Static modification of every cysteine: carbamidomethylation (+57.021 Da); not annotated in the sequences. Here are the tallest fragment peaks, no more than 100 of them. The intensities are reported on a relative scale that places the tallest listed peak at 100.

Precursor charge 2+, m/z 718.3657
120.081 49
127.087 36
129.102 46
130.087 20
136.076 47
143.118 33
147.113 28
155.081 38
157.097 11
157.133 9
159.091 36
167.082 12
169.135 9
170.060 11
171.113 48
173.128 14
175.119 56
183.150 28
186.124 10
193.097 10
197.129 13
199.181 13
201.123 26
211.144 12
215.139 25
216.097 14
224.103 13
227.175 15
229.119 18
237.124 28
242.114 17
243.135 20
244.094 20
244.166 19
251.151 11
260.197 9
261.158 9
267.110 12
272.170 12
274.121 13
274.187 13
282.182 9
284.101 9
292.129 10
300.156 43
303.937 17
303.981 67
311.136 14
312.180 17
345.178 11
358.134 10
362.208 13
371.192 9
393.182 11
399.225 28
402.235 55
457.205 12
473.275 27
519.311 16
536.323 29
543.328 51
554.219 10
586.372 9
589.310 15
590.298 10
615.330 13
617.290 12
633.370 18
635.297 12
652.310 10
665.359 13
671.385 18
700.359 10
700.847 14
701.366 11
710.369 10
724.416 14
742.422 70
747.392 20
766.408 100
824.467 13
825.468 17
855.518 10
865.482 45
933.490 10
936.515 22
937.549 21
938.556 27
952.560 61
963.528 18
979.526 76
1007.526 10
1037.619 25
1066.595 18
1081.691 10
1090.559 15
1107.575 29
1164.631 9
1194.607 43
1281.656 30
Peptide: GPSSQNVTEYVVR
Match confidence: confident
Modifications: none | Molecular formula: C61H98N18O22 | Bond coverage: 10 of 12 | From protein: General transcription factor IIF subunit 1 (GTF2F1, P35269) | Location: 5-17 | Organism: Homo sapiens | Precursor neutral mass: 1434.717 Da | Cleavage: one end was not made by the enzyme | Order not shown by the fragments: G1-P2, Y10-V11
Peak annotations: 127.087 a2, 136.076 Imm-Y, 155.081 b2, 175.119 y1, 224.103 b3-H2O, 242.114 b3, 274.187 y2, 311.136 b4-H2O, 362.208 int YVV, 457.205 b5, 536.323 y4, 554.219 b6-NH3, 652.310 b7-H2O, 665.359 y5, 766.408 y6, 865.482 y7, 979.526 y8, 1090.559 y9-NH3, 1107.575 y9, 1194.607 y10, 1281.656 y11

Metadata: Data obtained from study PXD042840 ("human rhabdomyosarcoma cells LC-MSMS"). Sample organism: Homo sapiens. Conditions of this sample: strain: RD cell line; EV-A71 strain H; material: cells; medium: DMEM with 2% FBS; treatment: EV-A71 infection + Pien Tze Huang; dose: 20 µg/mL Pien Tze Huang; MOI 0.01; time: 24 h. The sample was digested using trypsin. MS instrument: Q Exactive HF | fragmentation: HCD.